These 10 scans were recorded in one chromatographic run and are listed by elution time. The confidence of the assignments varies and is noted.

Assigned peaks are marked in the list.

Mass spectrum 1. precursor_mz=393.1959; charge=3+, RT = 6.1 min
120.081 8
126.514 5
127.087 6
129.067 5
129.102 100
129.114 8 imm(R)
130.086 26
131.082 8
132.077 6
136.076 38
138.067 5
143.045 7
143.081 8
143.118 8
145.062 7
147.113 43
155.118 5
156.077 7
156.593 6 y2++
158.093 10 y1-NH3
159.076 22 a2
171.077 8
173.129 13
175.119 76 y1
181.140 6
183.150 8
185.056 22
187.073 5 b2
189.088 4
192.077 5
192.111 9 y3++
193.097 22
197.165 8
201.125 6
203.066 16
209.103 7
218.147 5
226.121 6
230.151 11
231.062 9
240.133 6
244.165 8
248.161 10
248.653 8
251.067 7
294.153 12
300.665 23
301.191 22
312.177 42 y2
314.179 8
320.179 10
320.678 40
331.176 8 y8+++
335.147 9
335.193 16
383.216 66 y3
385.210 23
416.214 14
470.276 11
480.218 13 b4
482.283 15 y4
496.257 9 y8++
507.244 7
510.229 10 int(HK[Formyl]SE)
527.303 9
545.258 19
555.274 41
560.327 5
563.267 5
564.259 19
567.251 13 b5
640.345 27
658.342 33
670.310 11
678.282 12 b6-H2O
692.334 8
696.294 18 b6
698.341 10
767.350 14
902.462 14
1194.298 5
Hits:
1. DAHK[Formyl]SEVAHR 0.85
Formula: C48H76N18O17
Stretches of unproven order: D1-A2, H3-K4

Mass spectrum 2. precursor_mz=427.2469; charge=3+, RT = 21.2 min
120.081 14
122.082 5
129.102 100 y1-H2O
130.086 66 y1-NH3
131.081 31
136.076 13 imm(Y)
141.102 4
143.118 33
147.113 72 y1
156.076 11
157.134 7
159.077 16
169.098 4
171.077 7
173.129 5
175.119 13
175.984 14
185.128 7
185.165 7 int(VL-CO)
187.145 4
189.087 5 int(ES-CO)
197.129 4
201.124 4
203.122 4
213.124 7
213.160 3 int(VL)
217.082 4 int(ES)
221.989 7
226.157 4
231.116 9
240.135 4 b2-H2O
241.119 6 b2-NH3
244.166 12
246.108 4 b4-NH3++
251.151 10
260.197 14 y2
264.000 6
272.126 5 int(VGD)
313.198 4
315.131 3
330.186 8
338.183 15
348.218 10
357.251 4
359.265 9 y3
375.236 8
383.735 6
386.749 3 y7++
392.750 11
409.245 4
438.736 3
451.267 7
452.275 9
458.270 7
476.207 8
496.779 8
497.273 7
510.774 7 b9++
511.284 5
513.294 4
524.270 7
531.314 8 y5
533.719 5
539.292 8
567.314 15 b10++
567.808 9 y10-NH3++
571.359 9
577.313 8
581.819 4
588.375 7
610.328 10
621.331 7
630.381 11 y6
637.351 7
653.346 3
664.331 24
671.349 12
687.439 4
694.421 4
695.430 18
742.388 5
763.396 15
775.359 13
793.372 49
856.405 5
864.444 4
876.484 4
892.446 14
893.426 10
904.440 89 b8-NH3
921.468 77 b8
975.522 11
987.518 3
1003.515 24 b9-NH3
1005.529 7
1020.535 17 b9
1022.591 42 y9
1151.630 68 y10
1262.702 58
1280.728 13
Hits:
1. KESYK[Methyl]VGDVLK 0.90
Formula: C58H98N14O18
Stretches of unproven order: S3-Y4, G7-D8

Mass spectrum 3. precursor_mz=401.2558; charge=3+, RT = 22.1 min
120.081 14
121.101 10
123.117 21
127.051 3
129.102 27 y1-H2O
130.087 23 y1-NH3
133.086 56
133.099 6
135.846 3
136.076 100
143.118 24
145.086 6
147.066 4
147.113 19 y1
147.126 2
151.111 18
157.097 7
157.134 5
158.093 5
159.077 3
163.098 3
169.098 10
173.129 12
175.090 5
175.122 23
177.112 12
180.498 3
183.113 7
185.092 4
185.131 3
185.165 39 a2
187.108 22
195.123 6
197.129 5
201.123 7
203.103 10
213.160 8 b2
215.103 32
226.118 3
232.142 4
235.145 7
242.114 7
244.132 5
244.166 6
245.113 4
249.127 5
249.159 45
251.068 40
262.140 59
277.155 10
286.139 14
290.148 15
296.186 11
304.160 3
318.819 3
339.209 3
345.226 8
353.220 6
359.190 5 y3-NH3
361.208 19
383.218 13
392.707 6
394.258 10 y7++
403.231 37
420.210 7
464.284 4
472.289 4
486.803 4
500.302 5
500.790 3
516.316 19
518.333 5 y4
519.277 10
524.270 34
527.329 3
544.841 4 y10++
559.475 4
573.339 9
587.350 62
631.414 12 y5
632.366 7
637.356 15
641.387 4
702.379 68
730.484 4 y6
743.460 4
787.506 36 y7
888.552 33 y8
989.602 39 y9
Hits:
1. LVTTGVLK[Methyl]QTK 0.85
Formula: C54H100N14O16
Stretches of unproven order: K8-T10

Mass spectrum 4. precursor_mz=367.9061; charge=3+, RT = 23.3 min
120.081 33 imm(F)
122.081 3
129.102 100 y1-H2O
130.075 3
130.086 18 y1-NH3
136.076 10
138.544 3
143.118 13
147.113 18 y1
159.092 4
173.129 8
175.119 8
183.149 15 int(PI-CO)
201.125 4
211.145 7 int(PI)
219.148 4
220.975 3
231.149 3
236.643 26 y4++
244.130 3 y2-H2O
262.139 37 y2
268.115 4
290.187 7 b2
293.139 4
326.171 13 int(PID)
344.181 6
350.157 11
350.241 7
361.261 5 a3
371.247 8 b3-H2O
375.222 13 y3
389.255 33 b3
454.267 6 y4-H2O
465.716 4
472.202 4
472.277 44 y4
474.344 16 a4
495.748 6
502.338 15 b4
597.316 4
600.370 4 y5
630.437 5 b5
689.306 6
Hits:
1. K[Methyl]FVIKPIDK 0.90
Formula: C54H92N12O12
Stretches of unproven order: K1-F2

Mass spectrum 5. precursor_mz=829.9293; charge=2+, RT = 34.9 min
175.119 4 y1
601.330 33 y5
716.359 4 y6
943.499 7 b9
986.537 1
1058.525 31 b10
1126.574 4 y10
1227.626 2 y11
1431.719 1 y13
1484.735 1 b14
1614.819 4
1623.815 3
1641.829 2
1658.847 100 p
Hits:
1. GR[Methyl]GFTPVVDDPVTER 0.40

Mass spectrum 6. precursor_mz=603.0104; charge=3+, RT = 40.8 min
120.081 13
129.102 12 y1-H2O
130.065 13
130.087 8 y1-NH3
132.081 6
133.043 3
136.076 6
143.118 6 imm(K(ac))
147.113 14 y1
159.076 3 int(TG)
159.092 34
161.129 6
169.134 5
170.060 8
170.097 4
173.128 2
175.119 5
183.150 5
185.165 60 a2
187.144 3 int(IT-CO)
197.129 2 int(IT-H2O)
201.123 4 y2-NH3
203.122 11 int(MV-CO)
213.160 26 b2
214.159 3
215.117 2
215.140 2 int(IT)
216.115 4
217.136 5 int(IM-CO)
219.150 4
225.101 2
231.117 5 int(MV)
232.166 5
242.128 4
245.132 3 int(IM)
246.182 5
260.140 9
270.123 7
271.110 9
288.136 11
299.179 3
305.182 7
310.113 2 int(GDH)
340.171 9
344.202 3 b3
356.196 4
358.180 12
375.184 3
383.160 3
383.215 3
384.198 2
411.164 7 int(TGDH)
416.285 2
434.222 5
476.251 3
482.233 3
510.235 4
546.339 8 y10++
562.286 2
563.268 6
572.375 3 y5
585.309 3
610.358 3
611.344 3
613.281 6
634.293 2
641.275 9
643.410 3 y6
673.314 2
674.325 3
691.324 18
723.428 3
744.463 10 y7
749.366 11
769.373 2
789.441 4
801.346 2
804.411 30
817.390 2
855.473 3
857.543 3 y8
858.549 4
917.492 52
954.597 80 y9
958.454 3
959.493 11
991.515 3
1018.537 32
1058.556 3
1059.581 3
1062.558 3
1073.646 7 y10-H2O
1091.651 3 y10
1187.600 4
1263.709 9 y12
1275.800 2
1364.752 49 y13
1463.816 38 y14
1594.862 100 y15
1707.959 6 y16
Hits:
1. VIMVTGDHPITAK[Acetyl]AIAK 0.85
Formula: C81H139N21O23S
Stretches of unproven order: G6-D7, K13-A16

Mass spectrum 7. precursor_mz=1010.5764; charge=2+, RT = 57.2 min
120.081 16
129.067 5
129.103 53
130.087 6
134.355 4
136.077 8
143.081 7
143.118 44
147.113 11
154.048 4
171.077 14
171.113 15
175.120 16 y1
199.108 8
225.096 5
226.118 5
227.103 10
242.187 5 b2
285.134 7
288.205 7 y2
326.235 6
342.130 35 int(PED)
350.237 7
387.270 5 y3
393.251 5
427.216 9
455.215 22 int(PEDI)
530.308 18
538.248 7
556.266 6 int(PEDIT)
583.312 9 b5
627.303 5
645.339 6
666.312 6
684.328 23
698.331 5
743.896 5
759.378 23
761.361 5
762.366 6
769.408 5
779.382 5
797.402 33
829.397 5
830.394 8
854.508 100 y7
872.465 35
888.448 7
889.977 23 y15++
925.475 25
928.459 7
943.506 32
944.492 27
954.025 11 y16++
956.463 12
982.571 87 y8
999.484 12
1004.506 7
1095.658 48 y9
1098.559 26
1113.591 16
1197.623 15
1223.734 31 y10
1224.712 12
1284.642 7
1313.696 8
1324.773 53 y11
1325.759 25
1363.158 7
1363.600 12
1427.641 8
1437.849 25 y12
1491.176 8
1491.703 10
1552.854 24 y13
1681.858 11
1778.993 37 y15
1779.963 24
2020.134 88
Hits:
1. LKPEDITQIQPQ[Deamidated]QLVLR 0.60
2. LKPEDITQIQPQQ[Deamidated]LVLR 0.40
The peaks do not settle the modification site.

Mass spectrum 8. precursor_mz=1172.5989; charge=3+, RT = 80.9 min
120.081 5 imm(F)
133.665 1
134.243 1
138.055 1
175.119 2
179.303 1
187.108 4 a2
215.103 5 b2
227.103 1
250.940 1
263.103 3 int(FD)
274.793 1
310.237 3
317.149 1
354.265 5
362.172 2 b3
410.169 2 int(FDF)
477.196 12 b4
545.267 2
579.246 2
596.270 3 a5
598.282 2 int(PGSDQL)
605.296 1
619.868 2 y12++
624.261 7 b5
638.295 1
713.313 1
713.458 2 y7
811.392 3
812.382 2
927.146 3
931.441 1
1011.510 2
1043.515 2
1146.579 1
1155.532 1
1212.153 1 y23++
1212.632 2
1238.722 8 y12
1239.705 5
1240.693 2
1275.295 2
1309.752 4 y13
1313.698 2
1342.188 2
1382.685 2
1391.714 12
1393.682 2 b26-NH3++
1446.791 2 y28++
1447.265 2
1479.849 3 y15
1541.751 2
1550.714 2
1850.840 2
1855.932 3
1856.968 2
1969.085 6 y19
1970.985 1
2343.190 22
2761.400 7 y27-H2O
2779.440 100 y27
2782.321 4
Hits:
1. DVFDFIPGSDQLNVISC[Carbamidomethyl]Q[Deamidated]GLAPSQGRPGLSLVK 0.35
2. DVFDFIPGSDQLN[Deamidated]VISC[Carbamidomethyl]QGLAPSQGRPGLSLVK 0.30
3. DVFDFIPGSDQ[Deamidated]LNVISC[Carbamidomethyl]QGLAPSQGRPGLSLVK 0.20
The peaks do not settle the modification site.

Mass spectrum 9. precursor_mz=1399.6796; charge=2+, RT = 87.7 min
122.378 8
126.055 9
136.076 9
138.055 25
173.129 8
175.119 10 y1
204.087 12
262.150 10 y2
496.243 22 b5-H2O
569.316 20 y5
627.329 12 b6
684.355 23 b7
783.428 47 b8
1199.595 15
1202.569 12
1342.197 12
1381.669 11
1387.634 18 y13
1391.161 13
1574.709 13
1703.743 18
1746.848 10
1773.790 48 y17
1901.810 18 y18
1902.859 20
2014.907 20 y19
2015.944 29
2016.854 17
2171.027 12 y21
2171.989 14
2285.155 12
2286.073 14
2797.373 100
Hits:
1. DPTSLLGVLQAEADSTSEGLEDAVHSR selected as M+1 0.90
Formula: C116H189N33O47
Stretches of unproven order: D1-L6, A11-D14, S15-D22, A23-H25

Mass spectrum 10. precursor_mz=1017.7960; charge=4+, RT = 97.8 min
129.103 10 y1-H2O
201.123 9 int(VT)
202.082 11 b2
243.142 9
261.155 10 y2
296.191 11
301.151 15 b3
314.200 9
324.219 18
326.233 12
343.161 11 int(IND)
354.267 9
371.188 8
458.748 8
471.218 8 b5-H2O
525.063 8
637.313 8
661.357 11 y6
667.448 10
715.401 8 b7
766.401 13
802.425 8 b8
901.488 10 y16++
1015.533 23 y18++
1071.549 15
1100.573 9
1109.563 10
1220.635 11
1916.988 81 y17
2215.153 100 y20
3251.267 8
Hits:
1. NSVTSLLSIINDLLEQLGQLDTVDLN[Deamidated]KLNEIEGTLNK 0.40
2. NSVTSLLSIINDLLEQLGQLDTVDLNKLN[Deamidated]EIEGTLNK 0.40
The peaks do not settle the modification site.

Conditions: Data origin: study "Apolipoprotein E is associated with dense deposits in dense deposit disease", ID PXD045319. Source species: Homo sapiens. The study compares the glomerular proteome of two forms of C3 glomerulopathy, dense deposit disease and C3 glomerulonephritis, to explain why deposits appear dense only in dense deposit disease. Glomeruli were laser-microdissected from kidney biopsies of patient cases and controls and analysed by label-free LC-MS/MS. FFPE kidney sections; glomeruli laser-microdissected, heat-extracted in Tris/zwittergent, reduced (TCEP), alkylated, trypsin/LysC digested; nanoLC C18 80-min gradient, DDA on Orbitrap Exploris 480 or Q Exactive HF. Experimental condition: material: laser-microdissected glomeruli (FFPE kidney biopsy). Proteins were proteolysed with trypsin.